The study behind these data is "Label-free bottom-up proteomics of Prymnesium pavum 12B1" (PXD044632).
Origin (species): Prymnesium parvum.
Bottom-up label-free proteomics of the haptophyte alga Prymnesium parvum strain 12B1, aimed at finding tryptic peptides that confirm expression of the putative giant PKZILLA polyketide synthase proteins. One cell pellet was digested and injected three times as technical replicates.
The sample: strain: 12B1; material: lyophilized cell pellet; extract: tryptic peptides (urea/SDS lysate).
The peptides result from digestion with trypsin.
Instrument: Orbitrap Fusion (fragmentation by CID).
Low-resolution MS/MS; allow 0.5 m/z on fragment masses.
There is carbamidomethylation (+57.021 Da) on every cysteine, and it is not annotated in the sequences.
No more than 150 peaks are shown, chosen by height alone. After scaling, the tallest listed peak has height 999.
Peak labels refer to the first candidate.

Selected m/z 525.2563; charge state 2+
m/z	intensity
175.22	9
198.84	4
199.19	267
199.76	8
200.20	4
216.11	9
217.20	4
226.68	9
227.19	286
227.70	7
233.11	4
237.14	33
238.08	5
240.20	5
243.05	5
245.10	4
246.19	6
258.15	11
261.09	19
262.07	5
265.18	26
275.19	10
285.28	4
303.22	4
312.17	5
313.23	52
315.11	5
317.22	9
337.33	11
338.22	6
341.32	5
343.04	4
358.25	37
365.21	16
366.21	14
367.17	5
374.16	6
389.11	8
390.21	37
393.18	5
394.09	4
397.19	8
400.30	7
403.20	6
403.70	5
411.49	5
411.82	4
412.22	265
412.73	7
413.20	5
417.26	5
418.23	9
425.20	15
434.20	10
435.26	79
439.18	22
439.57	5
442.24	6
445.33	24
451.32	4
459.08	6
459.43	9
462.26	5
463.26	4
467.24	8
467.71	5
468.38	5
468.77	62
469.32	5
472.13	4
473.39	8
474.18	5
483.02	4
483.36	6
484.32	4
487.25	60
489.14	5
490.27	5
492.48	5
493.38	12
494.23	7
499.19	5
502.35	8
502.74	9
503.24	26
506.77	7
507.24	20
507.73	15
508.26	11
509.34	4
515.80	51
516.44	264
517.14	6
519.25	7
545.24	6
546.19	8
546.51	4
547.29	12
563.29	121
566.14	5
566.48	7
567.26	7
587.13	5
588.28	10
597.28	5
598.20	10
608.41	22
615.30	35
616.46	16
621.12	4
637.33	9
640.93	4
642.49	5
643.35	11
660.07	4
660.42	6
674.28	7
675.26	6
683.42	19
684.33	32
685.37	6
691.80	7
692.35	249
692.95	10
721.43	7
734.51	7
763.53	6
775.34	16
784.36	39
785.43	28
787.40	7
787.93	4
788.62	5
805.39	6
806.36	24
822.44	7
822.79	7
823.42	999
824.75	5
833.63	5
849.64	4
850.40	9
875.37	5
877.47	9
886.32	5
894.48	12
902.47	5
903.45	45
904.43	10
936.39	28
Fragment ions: 199.19: a2 | 227.19: b2 | 358.25: b3 | 412.22: y6++ | 435.26: y3 | 468.77: y7++ | 487.25: b4 | 516.44: prec-H2O++ | 563.29: y4 | 615.30: b5 | 616.46: b5 isotope | 692.35: y5 | 806.36: y6-NH3 | 823.42: y6 | 903.45: b7 | 904.43: b7 isotope | 936.39: y7
Likeliest peptide: LLMEQCQK (confident)
PTMs: only the fixed ones; Formula: C43H76N12O14S2; Monoisotopic mass: 1048.5045 Da; Bond coverage: 6 of 7; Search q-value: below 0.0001; From protein: Protein kinase domain-containing protein (AB1Y20_011543, A0AB34IJG1); Protein positions: 422-429; Taxon: Prymnesium parvum